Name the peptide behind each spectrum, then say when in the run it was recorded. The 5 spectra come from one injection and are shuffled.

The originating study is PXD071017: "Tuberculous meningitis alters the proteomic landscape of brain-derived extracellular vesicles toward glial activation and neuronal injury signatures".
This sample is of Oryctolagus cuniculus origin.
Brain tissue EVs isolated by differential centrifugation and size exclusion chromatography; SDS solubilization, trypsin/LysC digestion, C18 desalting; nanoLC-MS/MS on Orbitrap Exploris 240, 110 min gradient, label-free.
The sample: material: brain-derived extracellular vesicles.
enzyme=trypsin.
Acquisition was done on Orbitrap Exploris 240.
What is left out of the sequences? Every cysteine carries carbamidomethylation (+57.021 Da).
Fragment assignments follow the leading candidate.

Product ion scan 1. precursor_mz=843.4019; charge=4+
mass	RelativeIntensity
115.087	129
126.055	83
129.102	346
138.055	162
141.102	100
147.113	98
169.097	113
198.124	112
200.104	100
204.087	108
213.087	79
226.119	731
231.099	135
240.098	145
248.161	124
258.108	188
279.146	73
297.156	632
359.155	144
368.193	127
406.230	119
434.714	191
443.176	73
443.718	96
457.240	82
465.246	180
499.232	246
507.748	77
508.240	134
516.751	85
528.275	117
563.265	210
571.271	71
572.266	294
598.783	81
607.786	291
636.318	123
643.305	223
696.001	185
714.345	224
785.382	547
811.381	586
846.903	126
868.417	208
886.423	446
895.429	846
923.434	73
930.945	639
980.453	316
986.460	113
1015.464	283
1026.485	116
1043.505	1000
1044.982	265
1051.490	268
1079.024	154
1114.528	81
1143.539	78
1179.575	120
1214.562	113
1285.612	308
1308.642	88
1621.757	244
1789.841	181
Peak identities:
ion	m/z
y1-H2O+	129.102
AP-CO internal	141.102
y1+	147.113
AP internal	169.097
PQ-CO internal	198.124
QA internal	200.104
TE-H2O internal	213.087
PQ internal	226.119
TE internal	231.099
EQ-H2O internal	240.098
y2+	248.161
EQ internal	258.108
APQ internal	297.156
TEQ internal	359.155
b4-H2O+	368.193
y4+	406.230
b10-H2O++	434.714
PSEE internal	443.176
b10++	443.718
b5+	457.240
PQAPA internal	465.246
b11-H2O++	499.232
b11++	508.240
b6+	528.275
b12-H2O++	563.265
PSEEK internal	571.271
b12++	572.266
b13-H2O++	598.783
b13++	607.786
y6+	636.318
b7+	643.305
y21+++	696.001
b8+	714.345
b9+	785.382
y16++	811.381
y17++	846.903
b10-H2O+	868.417
b10+	886.423
y18++	895.429
y9+	923.434
y19++	930.945
y10+	980.453
y20-NH3++	986.460
b11+	1015.464
y21++	1043.505
y11+	1051.490
y22++	1079.024
y23++	1114.528
b12+	1143.539
y12+	1179.575
b13+	1214.562
b14+	1285.612
y13+	1308.642
y16+	1621.757
y18+	1789.841
ID: KAEGAADAATEQAAPQAPAPSEEKAGSAETESATK
Conf.: 99%
Eluted at 29.5 min

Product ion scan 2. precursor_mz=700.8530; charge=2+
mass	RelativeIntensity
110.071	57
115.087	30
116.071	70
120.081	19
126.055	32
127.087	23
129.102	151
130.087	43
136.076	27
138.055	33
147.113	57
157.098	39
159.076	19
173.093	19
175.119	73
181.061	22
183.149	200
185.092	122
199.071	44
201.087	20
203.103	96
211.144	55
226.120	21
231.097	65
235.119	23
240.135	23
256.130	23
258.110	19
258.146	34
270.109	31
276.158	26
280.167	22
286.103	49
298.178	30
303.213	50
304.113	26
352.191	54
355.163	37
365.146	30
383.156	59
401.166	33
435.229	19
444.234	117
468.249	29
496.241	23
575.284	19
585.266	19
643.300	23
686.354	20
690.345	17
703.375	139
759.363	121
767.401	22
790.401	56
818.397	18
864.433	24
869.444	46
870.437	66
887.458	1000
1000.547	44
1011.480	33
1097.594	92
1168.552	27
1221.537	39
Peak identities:
ion	m/z
y1-H2O+	129.102
y1-NH3+	130.087
y1+	147.113
SP-CO internal	157.098
PI-CO internal	183.149
SP internal	185.092
b2-H2O+	199.071
PI internal	211.144
SPI-H2O internal	280.167
b3-H2O+	286.103
SPI internal	298.178
y2+	303.213
b3+	304.113
y6++	352.191
b4-H2O+	383.156
b4+	401.166
y8-H2O++	435.229
y8++	444.234
b5-H2O+	496.241
y6-NH3+	686.354
y6+	703.375
y7+	790.401
y8-H2O+	869.444
y8-NH3+	870.437
y8+	887.458
y9+	1000.547
y10+	1097.594
ID: ESSPIPSPTSDRK
Conf.: 99%
Eluted at 26.7 min

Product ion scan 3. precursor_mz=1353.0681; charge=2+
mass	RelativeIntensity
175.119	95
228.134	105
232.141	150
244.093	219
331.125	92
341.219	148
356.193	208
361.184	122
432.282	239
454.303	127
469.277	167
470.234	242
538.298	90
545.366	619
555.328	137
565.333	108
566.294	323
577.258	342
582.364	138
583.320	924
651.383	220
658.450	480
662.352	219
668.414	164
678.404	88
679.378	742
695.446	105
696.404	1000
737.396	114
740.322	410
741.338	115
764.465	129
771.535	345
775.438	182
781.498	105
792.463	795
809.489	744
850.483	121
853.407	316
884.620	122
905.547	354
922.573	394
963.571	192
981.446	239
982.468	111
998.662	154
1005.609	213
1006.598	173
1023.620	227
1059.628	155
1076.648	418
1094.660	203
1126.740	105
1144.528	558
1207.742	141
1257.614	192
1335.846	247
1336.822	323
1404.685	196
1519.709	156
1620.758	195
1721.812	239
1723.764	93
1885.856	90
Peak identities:
ion	m/z
y1+	175.119
y2+	232.141
b2+	244.093
b3+	331.125
y3+	361.184
y5+	577.258
y6+	740.322
y7+	853.407
y9+	1144.528
y10+	1257.614
y11+	1404.685
y12+	1519.709
y13+	1620.758
y14+	1721.812
ID: NESCSENYTTDFIYQLYSEEGR
Conf.: 99%
Eluted at 68.9 min

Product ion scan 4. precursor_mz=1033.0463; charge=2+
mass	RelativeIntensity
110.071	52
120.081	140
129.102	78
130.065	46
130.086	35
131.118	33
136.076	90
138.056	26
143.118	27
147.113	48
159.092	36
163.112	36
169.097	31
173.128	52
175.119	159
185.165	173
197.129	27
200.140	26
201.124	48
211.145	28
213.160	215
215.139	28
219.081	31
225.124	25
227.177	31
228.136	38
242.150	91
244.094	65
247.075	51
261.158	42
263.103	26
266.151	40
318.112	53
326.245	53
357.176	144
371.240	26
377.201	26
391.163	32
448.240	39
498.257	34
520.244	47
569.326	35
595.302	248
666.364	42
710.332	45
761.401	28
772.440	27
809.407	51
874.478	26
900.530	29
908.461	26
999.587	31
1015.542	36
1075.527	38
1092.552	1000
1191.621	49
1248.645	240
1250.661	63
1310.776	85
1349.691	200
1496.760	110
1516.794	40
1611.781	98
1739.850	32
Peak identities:
ion	m/z
immonium F	120.081
y1+	175.119
a2+	185.165
VP internal	197.129
b2+	213.160
IL internal	227.177
LQ internal	242.150
QD internal	244.094
DF internal	263.103
b3+	326.245
LQD internal	357.176
y3+	377.201
QDF internal	391.163
y4+	448.240
y9++	498.257
b5+	569.326
y5+	595.302
y6+	710.332
y7+	809.407
b8+	874.478
y8+	908.461
y10-NH3+	1075.527
y10+	1092.552
y11+	1191.621
y12+	1248.645
y13+	1349.691
y14+	1496.760
y15+	1611.781
y16+	1739.850
ID: VILQDFTGVPSVVDFAAMR
Conf.: 99%
Eluted at 71.3 min

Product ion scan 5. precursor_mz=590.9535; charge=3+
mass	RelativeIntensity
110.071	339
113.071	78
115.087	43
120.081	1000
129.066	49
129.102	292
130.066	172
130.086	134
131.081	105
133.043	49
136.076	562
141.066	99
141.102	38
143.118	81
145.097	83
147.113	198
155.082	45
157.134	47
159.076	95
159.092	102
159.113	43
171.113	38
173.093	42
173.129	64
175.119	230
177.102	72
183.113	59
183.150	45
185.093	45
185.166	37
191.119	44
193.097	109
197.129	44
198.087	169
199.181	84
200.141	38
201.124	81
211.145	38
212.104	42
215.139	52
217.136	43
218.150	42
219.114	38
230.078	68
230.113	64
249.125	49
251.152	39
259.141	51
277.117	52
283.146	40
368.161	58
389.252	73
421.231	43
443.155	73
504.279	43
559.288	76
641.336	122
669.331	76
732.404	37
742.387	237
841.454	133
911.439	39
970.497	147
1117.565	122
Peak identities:
ion	m/z
immonium H	110.071
immonium F	120.081
GA internal	129.066
a2+	131.081
immonium Y	136.076
b2-H2O+	141.066
b2+	159.076
VT-CO internal	173.129
y1+	175.119
VT-H2O internal	183.113
AF-CO internal	191.119
IT-H2O internal	197.129
b3-H2O+	198.087
VT internal	201.124
TGA-H2O internal	212.104
IT internal	215.139
AF internal	219.114
TGA internal	230.113
FE-CO internal	249.125
y2-NH3+	259.141
FE internal	277.117
FGY internal	368.161
y3+	389.252
y7++	421.231
y4+	504.279
y9++	559.288
y5+	641.336
y11++	669.331
y6+	742.387
y7+	841.454
y8+	970.497
y9+	1117.565
ID: GTGAFGYFEVTHDITR
Conf.: 99%
Eluted at 54.5 min